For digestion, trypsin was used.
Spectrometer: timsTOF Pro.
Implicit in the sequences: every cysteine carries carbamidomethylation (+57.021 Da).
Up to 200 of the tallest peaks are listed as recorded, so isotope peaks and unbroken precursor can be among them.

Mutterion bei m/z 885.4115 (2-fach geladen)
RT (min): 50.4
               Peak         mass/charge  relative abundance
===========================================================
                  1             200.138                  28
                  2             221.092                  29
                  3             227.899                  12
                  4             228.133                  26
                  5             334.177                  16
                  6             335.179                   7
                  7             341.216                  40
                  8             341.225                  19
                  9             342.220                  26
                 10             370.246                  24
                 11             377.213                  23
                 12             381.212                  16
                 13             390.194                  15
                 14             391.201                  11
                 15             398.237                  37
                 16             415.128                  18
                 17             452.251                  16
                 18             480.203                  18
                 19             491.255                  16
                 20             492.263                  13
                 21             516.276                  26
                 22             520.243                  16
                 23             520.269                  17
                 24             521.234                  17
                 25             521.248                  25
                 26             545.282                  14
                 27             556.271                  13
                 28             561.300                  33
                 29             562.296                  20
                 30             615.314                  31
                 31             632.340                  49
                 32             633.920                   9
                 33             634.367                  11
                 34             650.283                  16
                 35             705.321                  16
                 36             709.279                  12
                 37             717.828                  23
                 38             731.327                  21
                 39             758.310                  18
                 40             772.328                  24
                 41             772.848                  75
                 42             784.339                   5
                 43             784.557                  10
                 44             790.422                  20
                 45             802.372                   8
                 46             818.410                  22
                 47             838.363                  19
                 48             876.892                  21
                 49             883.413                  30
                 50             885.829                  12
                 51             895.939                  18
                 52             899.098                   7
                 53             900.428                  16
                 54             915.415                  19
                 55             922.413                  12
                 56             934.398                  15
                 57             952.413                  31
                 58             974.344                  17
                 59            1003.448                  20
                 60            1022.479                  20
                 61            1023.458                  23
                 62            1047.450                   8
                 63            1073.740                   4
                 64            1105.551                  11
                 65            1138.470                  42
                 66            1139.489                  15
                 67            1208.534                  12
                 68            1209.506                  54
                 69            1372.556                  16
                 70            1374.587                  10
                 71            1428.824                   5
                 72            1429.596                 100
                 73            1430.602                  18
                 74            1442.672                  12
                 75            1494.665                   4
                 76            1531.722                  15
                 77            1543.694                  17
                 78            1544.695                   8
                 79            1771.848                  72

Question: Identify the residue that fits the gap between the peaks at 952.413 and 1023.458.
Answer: The residue mass of alanine (A) is 71.037, which matches the gap of 71.045.

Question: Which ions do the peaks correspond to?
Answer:
- a2, 200.138
- internal GY, 221.092
- b2, 228.133
- internal LGY, 334.177
- internal LGY+i, 335.179
- b3, 341.216
- a4, 370.246
- b4-NH3, 381.212
- y3, 390.194
- b4, 398.237
- y4, 521.234
- b5, 561.300
- b6-NH3, 615.314
- b6, 632.340
- y5, 650.283
- b8, 818.410
- y7, 838.363
- parent-NH3^2, 876.892
- b9-NH3, 915.415
- y8-H2O, 934.398
- y8, 952.413
- y9, 1023.458
- y10, 1138.470
- y11, 1209.506
- y12, 1372.556
- y13, 1429.596
- y13+i, 1430.602
- b14, 1494.665

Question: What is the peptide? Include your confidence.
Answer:
* NILGYADANSTEMNEK, probability 0.90

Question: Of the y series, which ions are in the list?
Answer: y3, y4, y5, y7, y8, y9, y10, y11, y12 and y13.

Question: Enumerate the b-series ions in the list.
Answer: b2, b3, b4, b5, b6, b8 and b14.

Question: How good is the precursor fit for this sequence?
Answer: Computed m/z 885.4042, giving +8.3 ppm error.